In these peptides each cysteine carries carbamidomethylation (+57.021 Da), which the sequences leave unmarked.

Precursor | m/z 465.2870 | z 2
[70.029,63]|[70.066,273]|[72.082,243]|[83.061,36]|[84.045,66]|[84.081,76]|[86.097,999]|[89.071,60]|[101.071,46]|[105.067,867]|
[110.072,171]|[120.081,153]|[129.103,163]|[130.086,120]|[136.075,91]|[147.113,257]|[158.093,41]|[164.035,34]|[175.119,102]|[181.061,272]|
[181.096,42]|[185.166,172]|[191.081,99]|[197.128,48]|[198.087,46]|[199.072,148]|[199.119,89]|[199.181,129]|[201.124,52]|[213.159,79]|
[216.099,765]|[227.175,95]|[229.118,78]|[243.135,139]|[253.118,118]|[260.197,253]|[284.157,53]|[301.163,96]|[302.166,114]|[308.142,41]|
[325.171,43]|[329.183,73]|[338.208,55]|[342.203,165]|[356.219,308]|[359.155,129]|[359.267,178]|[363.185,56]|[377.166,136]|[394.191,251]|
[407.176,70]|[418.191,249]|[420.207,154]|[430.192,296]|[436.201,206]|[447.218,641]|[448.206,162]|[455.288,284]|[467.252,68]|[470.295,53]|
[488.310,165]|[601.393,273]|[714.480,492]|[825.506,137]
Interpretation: SQLIEVIK - 99%
Elemental formula: C42H76N10O13
Precursor error: +0.1 ppm
Intensity explained: 47%
Bonds covered: 6 of 7
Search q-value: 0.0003
Fragment annotation: 86.097 is imm. L/I, 216.099 is b2, 714.480 is y6, 356.219 is int(LIE), 455.288 is int(LIEV), 601.393 is y5, 147.113 is y1, 260.197 is y2, 72.082 is imm. V, 359.267 is y3, 342.203 is int(IEV), 488.310 is y4, 129.103 is y1-H2O, 199.072 is b2-NH3, 825.506 is y7-NH3, 130.086 is y1-NH3, 84.081 is imm. K-NH3, 329.183 is b3, 84.045 is imm. E-H2O, 338.208 is int(LIE-H2O), 470.295 is y4-H2O, 101.071 is imm. Q, 198.087 is b2-H2O

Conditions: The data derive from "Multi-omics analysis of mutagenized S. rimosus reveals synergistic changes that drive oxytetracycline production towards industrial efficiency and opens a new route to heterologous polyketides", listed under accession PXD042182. The sample was obtained from Streptomyces rimosus subsp. rimosus. The sample: material: cells. Digestion: trypsin. The instrument was Q Exactive HF. Fragment peaks have been charge-reduced to 1+ wherever their charge could be determined.